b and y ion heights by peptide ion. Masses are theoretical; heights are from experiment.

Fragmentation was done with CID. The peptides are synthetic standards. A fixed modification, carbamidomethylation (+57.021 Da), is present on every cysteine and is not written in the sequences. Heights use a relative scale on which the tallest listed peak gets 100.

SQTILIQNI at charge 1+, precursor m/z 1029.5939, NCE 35
317.1456:1.53 [b3]
374.2034:8.67 [y3]
430.2296:6.52 [b4]
487.2875:20.40 [y4]
543.3137:37.84 [b5]
600.3715:36.74 [y5]
656.3978:100.00 [b6]
713.4556:12.70 [y6]
784.4564:44.51 [b7]
814.5033:14.65 [y7]
898.4993:71.00 [b8]
942.5618:0.63 [y8]

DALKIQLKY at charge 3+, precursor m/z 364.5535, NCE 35
182.0812:0.69 [y1]
187.0713:10.60 [b2]
212.1337:0.17 [y3^2]
271.1708:0.09 [b5^2]
276.1630:0.99 [y4^2]
300.1554:0.69 [b3]
310.1761:0.48 [y2]
332.7050:0.69 [y5^2]
335.2001:0.32 [b6^2]
391.7422:0.02 [b7^2]
396.7525:13.98 [y6^2]
423.2602:3.33 [y3]
428.2504:0.15 [b4]
453.2946:100.00 [y7^2]
455.7896:0.16 [b8^2]
488.8131:1.94 [y8^2]
541.3344:0.25 [b5]
551.3188:0.55 [y4]
664.4028:0.67 [y5]
669.3930:0.04 [b6]
782.4771:0.05 [b7]
792.4978:0.02 [y6]

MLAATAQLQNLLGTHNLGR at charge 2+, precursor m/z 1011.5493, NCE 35
316.1689:2.67 [b3]
345.2245:2.72 [y3]
387.2061:2.44 [b4]
459.2674:9.84 [y4]
488.2537:2.58 [b5]
559.2908:5.81 [b6]
596.3263:29.17 [y5]
668.3782:2.68 [y12^2]
687.3494:4.63 [b7]
697.3740:17.52 [y6]
732.4075:2.73 [y13^2]
754.3954:100.00 [y7]
767.9261:8.48 [y14^2]
782.4193:7.06 [b15^2]
800.4335:12.26 [b8]
818.4499:15.38 [y15^2]
839.4407:2.60 [b16^2]
853.9684:19.13 [y16^2]
867.4796:48.66 [y8]
889.4870:28.34 [y17^2]
924.4935:2.58 [b18^2]
928.4921:7.01 [b9]
946.0291:7.55 [y18^2]
980.5636:36.91 [y9]
1042.5350:6.30 [b10]
1094.6066:40.04 [y10]
1155.6190:40.06 [b11]
1222.6650:46.70 [y11]
1268.7031:13.60 [b12]
1325.7246:3.16 [b13]
1335.7491:33.91 [y12]
1426.7722:3.63 [b14]
1463.8077:25.71 [y13]
1534.8448:15.05 [y14]
1563.8312:10.99 [b15]
1635.8926:6.85 [y15]
1677.8741:5.80 [b16]
1706.9297:2.57 [y16]
1777.9668:1.67 [y17]
1790.9581:10.20 [b17]
1847.9796:5.31 [b18]

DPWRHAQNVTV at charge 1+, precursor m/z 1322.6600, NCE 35
399.1663:0.01 [b3]
555.2674:0.21 [b4]
560.3038:0.16 [y5]
631.3409:0.18 [y6]
692.3263:0.09 [b5]
763.3634:0.12 [b6]
768.3999:0.96 [y7]
891.4220:0.15 [b7]
924.5010:1.05 [y8]
1005.4650:0.20 [b8]
1104.5333:0.27 [b9]
1110.5803:6.49 [y9]
1205.5811:0.71 [b10]
1207.6331:100.00 [y10]

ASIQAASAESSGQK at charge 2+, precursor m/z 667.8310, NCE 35
272.1605:2.89 [b3]
275.1714:1.97 [y2]
332.1928:11.63 [y3]
397.1880:1.17 [y8^2]
400.2191:11.83 [b4]
419.2249:23.28 [y4]
432.7065:0.48 [y9^2]
471.2562:22.51 [b5]
506.2569:39.09 [y5]
532.2543:18.38 [y11^2]
542.2933:28.74 [b6]
588.7964:34.45 [y12^2]
629.3253:15.92 [b7]
632.3124:2.42 [y13^2]
635.2995:49.19 [y6]
700.3624:10.77 [b8]
706.3366:49.95 [y7]
793.3687:100.00 [y8]
829.4050:16.69 [b9]
864.4058:90.38 [y9]
916.4371:11.24 [b10]
935.4429:65.19 [y10]
1003.4691:5.06 [b11]
1060.4906:1.68 [b12]
1063.5015:19.51 [y11]
1176.5854:0.91 [y12]
1188.5491:11.14 [b13]

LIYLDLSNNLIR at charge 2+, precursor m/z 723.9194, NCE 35
227.1754:9.03 [b2]
288.2030:17.93 [y2]
358.7061:0.32 [y6^2]
390.2387:32.57 [b3]
401.2871:12.40 [y3]
415.2481:1.68 [y7^2]
472.7616:0.91 [y8^2]
503.3228:14.14 [b4]
515.3300:17.70 [y4]
529.3036:1.36 [y9^2]
610.8353:100.00 [y10^2]
618.3497:37.67 [b5]
629.3729:42.97 [y5]
667.3774:4.40 [y11^2]
716.4050:88.09 [y6]
731.4338:9.12 [b6]
818.4658:17.97 [b7]
829.4890:41.82 [y7]
932.5088:6.38 [b8]
944.5160:94.78 [y8]
1046.5516:11.10 [b9]
1057.6000:40.58 [y9]
1159.6357:27.29 [b10]
1220.6633:51.66 [y10]
1272.7198:31.67 [b11]
1333.7474:0.41 [y11]

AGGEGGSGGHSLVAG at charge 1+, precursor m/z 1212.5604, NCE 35
372.1514:0.07 [b5]
429.1729:0.06 [b6]
446.2609:0.06 [y5]
573.2263:0.10 [b8]
583.3198:2.20 [y6]
630.2478:0.37 [b9]
640.3413:0.91 [y7]
697.3628:1.90 [y8]
767.3067:17.87 [b10]
784.3948:1.60 [y9]
841.4163:1.41 [y10]
854.3387:14.09 [b11]
898.4377:9.34 [y11]
967.4228:39.45 [b12]
1027.4803:1.55 [y12]
1066.4912:100.00 [b13]
1084.5018:8.70 [y13]
1137.5283:66.99 [b14]
1141.5232:1.61 [y14]

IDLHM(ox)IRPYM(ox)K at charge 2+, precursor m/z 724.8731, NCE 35
229.1183:0.33 [b2]
294.1482:1.23 [y2]
342.2024:3.29 [b3]
355.6863:0.28 [y5^2]
370.1940:0.24 [b6^2]
412.2284:0.36 [y6^2]
448.2446:0.48 [b7^2]
457.2115:0.53 [y3]
479.2613:5.58 [b4]
485.7461:0.56 [y7^2]
496.7709:0.55 [b8^2]
554.2643:21.96 [y4]
554.2755:21.96 [y8^2]
610.8176:100.00 [y9^2]
626.2966:7.23 [b5]
651.8203:16.64 [b10^2]
668.3311:5.60 [y10^2]
710.3654:11.22 [y5]
739.3807:5.57 [b6]
823.4495:9.90 [y6]
895.4818:13.06 [b7]
970.4849:10.08 [y7]
992.5346:0.43 [b8]
1107.5438:2.28 [y8]
1155.5979:1.30 [b9]
1220.6278:0.45 [y9]
1302.6333:0.48 [b10]
1335.6548:0.05 [y10]

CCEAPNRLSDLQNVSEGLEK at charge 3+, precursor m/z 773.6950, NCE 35
276.1554:2.86 [y2]
288.1554:0.39 [y5^2]
321.0686:11.74 [b2]
381.2056:0.74 [y7^2]
389.2395:1.60 [y3]
438.2271:1.14 [y8^2]
444.6762:3.55 [b7^2]
446.2609:9.17 [y4]
450.1112:17.81 [b3]
501.2182:3.18 [b8^2]
502.2564:1.96 [y9^2]
521.1483:17.77 [b4]
544.7343:3.71 [b9^2]
558.7984:2.21 [y10^2]
575.3035:7.15 [y5]
602.2477:21.95 [b10^2]
616.3119:1.02 [y11^2]
618.2010:1.82 [b5]
658.7897:19.45 [b11^2]
659.8279:7.55 [y12^2]
662.3356:42.68 [y6]
716.3699:3.20 [y13^2]
722.8190:23.44 [b12^2]
732.2440:1.86 [b6]
761.4039:22.18 [y7]
779.8405:2.01 [b13^2]
794.4205:1.55 [y14^2]
829.3747:23.90 [b14^2]
872.8907:1.81 [b15^2]
875.4469:40.16 [y8]
888.3451:2.45 [b7]
899.9683:100.00 [y16^2]
935.4869:52.44 [y17^2]
1000.0082:67.92 [y18^2]
1001.4291:31.32 [b8]
1003.5055:19.08 [y9]
1080.0236:4.46 [y19^2]
1088.4612:6.58 [b9]
1116.5895:12.44 [y10]
1203.4882:4.12 [b10]
1231.6165:4.39 [y11]
1316.5721:5.89 [b11]
1318.6486:4.71 [y12]
1431.7325:1.33 [y13]
1444.6307:1.65 [b12]
1657.7421:0.25 [b14]
1701.8766:0.06 [y15]

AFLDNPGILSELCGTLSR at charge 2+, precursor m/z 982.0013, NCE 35
332.1969:5.06 [b3]
375.2350:13.56 [y3]
447.2238:10.24 [b4]
476.2827:6.41 [y4]
533.3042:27.32 [y5]
561.2667:24.66 [b5]
568.2924:3.32 [y10^2]
653.3452:2.26 [y12^2]
658.3195:10.69 [b6]
693.3348:50.83 [y6]
701.8716:39.67 [y13^2]
715.3409:8.45 [b7]
806.4189:35.69 [y7]
816.4065:11.40 [y15^2]
828.4250:41.77 [b8]
872.9485:6.52 [y16^2]
935.4615:29.64 [y8]
941.5091:44.78 [b9]
946.4827:19.63 [y17^2]
1022.4935:91.21 [y9]
1028.5411:9.56 [b10]
1135.5776:100.00 [y10]
1157.5837:9.11 [b11]
1248.6616:11.38 [y11]
1270.6677:10.00 [b12]
1305.6831:12.88 [y12]
1402.7358:52.15 [y13]
1430.6985:5.81 [b13]
1487.7198:1.24 [b14]
1516.7788:6.36 [y14]
1588.7676:1.63 [b15]
1631.8058:3.04 [y15]
1701.8517:0.67 [b16]
1744.8898:0.22 [y16]

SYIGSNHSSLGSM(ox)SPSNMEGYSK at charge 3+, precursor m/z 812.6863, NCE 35
234.1448:2.81 [y2]
251.1026:5.69 [b2]
292.1397:0.71 [y5^2]
364.1867:6.53 [b3]
380.1747:0.48 [b7^2]
397.2082:3.23 [y3]
414.6815:0.11 [y7^2]
421.2082:1.13 [b4]
454.2296:16.83 [y4]
458.1975:0.66 [y8^2]
467.2067:0.56 [b9^2]
506.7238:45.04 [y9^2]
523.7487:1.41 [b10^2]
550.2399:19.70 [y10^2]
552.2595:3.47 [b11^2]
583.2722:15.55 [y5]
595.7755:8.61 [b12^2]
622.2831:1.42 [b6]
623.7576:10.89 [y11^2]
667.2736:13.55 [y12^2]
669.2932:18.65 [b13^2]
695.7843:41.16 [y13^2]
712.8091:54.05 [b14^2]
714.3127:20.03 [y6]
752.3264:19.13 [y14^2]
759.3420:4.18 [b7]
761.3356:4.59 [b15^2]
795.8423:26.17 [y15^2]
804.8516:3.44 [b16^2]
828.3557:10.25 [y7]
839.3584:2.40 [y16^2]
846.3741:3.05 [b8]
861.8730:10.31 [b17^2]
907.8878:2.69 [y17^2]
915.3876:12.23 [y8]
927.3932:16.75 [b18^2]
933.4061:11.14 [b9]
964.9093:1.71 [y18^2]
991.9146:21.23 [b19^2]
1008.4253:12.16 [y19^2]
1012.4404:85.74 [y9]
1020.4253:8.61 [b20^2]
1036.9360:82.47 [y20^2]
1046.4901:28.08 [b10]
1093.4780:100.00 [y21^2]
1099.4724:47.12 [y10]
1101.9569:25.90 [b21^2]
1103.5116:20.09 [b11]
1145.4730:4.08 [b22^2]
1190.5437:11.47 [b12]
1246.5078:4.94 [y11]
1333.5399:0.65 [y12]
1337.5791:6.06 [b13]
1390.5614:3.35 [y13]
1424.6111:13.68 [b14]
1590.6775:0.13 [y15]
1677.7095:0.15 [y16]

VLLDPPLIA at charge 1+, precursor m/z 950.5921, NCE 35
413.2758:2.47 [y4]
510.3286:49.76 [y5]
538.3235:0.86 [b5]
625.3555:10.86 [y6]
635.3763:1.03 [b6]
738.4396:2.35 [y7]
748.4603:22.99 [b7]
861.5444:100.00 [b8]

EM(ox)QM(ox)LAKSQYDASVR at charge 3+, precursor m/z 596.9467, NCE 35
175.1190:11.55 [y1]
181.1133:4.17 [y3^2]
274.1454:7.66 [y5^2]
274.1874:7.66 [y2]
277.0853:4.79 [b2]
355.6770:14.86 [y6^2]
361.2194:19.35 [y3]
405.1439:6.24 [b3]
432.2565:46.75 [y4]
463.2223:17.46 [y8^2]
527.2698:90.33 [y9^2]
540.2466:36.06 [b9^2]
547.2834:88.48 [y5]
552.1793:37.67 [b4]
562.7884:53.17 [y10^2]
619.3304:35.40 [y11^2]
665.2633:2.34 [b5]
679.2917:9.76 [b11^2]
692.8481:15.62 [y12^2]
710.3468:100.00 [y6]
714.8103:14.16 [b12^2]
736.3004:18.15 [b6]
756.8774:13.83 [y13^2]
807.8605:13.79 [b14^2]
830.3951:7.72 [y14^2]
838.4053:12.85 [y7]
864.3954:7.12 [b7]
925.4374:11.83 [y8]
951.4274:18.16 [b8]
1053.5323:1.89 [y9]
1079.4860:1.25 [b9]
1242.5493:0.44 [b10]